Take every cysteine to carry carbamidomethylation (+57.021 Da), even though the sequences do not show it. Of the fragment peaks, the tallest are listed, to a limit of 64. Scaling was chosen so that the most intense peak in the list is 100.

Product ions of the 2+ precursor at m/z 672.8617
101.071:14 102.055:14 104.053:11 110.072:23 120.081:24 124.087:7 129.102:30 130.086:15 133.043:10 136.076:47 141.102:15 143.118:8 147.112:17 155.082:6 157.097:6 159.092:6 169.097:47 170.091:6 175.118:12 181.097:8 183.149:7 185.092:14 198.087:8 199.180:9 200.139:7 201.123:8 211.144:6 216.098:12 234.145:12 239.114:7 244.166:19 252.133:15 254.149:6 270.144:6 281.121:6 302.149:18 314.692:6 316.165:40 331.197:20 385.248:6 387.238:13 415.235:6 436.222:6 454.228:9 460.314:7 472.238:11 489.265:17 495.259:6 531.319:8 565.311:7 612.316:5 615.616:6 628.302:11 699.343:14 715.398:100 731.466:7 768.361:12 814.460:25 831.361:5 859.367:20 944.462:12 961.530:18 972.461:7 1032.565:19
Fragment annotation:
mz,ion
147.112,y1 +K
244.166,y2 +P
331.197,y3 +S
531.319,y5 +SL
715.398,y7 +PS
814.460,y8 +V
961.530,y9 +F
1032.565,y10 +A
565.311,y11^2+ +P
216.098,b3 +GGT
129.102,y1-H2O
130.086,y1-NH3
198.087,b3-H2O
612.316,b7-H2O
252.133,int TPA-H2O
270.144,int TPA
316.165,int PAF
415.235,int PAFV
472.238,int PSSLS
120.081,imm(F)
Possible identities:
- GGTPAFVPSSLSPK [0.99]
Formula: C61H97N15O19 | Matched intensity: 45% | Backbone bonds with an ion: 9 of 13 | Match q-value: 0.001 | Protein match: PDZ and LIM domain protein 2 (Pdlim2, Q6AYD6) | Position in protein: 252-265 | Species: Rattus norvegicus | Stretches of unproven order: G1-T3, P8-S9, S10-L11

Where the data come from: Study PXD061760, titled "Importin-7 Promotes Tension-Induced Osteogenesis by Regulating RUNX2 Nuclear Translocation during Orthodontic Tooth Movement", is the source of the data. Species: Rattus norvegicus. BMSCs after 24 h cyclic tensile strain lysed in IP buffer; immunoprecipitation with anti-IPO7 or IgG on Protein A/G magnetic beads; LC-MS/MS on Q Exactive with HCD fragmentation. Recorded for this sample: material: bone marrow mesenchymal stem cells (lysate); pull-down: anti-IPO7 antibody; extract: immunoprecipitate. The protease used was trypsin. Note that the instrument was Q Exactive. Peaks come from MaxQuant's processed lists, in which most multiply charged fragments are given as 1+.